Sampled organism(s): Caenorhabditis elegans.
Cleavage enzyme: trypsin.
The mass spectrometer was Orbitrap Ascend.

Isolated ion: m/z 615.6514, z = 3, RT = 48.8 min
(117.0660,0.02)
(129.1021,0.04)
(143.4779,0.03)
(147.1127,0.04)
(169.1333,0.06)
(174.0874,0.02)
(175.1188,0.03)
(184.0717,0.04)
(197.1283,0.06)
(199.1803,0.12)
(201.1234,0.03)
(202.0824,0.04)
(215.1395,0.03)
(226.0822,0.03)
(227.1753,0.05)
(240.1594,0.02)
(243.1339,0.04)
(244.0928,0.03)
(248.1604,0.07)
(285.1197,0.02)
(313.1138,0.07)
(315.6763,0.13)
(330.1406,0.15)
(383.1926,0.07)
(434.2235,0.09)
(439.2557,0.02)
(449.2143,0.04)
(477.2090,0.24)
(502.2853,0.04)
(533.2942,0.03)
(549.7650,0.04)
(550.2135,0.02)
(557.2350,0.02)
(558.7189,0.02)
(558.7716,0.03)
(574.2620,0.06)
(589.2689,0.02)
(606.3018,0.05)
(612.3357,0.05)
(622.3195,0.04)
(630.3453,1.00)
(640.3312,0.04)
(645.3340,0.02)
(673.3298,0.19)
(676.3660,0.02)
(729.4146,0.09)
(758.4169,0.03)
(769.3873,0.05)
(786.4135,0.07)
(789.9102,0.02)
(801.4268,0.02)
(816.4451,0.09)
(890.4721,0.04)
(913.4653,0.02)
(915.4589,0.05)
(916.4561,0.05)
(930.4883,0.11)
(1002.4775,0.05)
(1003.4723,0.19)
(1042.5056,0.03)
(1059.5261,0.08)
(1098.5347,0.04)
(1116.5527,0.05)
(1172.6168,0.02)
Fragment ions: 147.1127: y(1) +K | 248.1604: y(2) +T | 434.2235: y(4) +GE | 533.2942: y(5) +V | 630.3453: y(6) +P | 315.6763: y(6)++ | 729.4146: y(7) +V | 816.4451: y(8) +S | 930.4883: y(9) +N | 1059.5261: y(10) +E | 1172.6168: y(11) +I | 202.0824: b(2) +[Carbamidomethyl]-SG | 330.1406: b(3) +Q | 477.2090: b(4) +F | 574.2620: b(5) +P | 673.3298: b(6) +V | 786.4135: b(7) +I | 915.4589: b(8) +E | 129.1021: y(1)-H2O | 612.3357: y(6)-H2O | 913.4653: y(9)-NH3 | 1042.5056: y(10)-NH3 | 184.0717: b(2)-H2O | 313.1138: b(3)-NH3 | 557.2350: b(5)-NH3 | 769.3873: b(7)-NH3 | 117.0660: a(1) | 174.0874: a(2) | 449.2143: a(4) | 645.3340: a(6) | 758.4169: a(7) | 169.1333: internal PV-CO | 197.1283: internal PV | 215.1395: internal IE-CO | 226.0822: internal EN-H2O | 243.1339: internal IE | 244.0928: internal EN | 383.1926: internal PVGE | 439.2557: internal PVIE | 640.3312: internal PVIENS | 916.4561: b(8) iso1
Leading candidate: [Carbamidomethyl]-SGQFPVIENSVPVGETK (likely, 75%) / something unlisted (long shot, 25%)
Observed mass: 1843.932 Da